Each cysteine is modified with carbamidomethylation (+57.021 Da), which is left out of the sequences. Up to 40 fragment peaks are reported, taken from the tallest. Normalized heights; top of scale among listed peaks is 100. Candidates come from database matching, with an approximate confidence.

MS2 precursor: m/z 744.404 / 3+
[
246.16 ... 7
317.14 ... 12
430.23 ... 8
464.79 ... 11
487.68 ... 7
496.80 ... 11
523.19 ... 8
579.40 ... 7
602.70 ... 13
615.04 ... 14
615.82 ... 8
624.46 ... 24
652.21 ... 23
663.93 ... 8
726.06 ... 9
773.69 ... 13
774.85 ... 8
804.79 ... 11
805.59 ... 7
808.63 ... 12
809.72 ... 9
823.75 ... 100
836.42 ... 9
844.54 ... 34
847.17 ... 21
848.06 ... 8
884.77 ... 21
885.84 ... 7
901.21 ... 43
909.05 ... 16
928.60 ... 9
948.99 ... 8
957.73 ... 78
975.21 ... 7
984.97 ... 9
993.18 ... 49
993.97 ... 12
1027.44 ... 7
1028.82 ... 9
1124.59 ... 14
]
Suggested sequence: GTSGFSGAQLANLVNEAALLAAR
How sure: strong, 90%
Other possibilities: none close
Modifications: none; Molecular formula: C96H159N29O32; Backbone bonds with an ion: 6 of 22; Taxon: Akkermansia muciniphila; Measured neutral mass: 2230.190 Da; Order taken from the database: G1-L13, N15-E16, A21-R23
Fragment ions: {"y3": 317.14, "y4": 430.23, "y9++": 464.79, "b13++": 602.70, "b14++": 652.21, "b16++": 773.69, "b18++": 844.54, "b19++": 901.21, "y9": 928.60, "b20-H2O++": 948.99, "b20++": 957.73, "b21++ or y20++": 993.18, "y10": 1027.44}

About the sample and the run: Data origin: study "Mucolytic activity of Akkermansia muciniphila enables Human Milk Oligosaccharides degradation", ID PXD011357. Material from Akkermansia muciniphila ATCC BAA-835 was analysed. Recorded for this sample: strain: Muc T (ATCC BAA-835); material: cells; genotype: wild type; medium: basal medium with 0.5% purified mucin; time: 15 h. The protease here was trypsin. Instrument used: LTQ Orbitrap. Fragmentation used: CID. Low-resolution MS/MS; allow 0.5 m/z on fragment masses.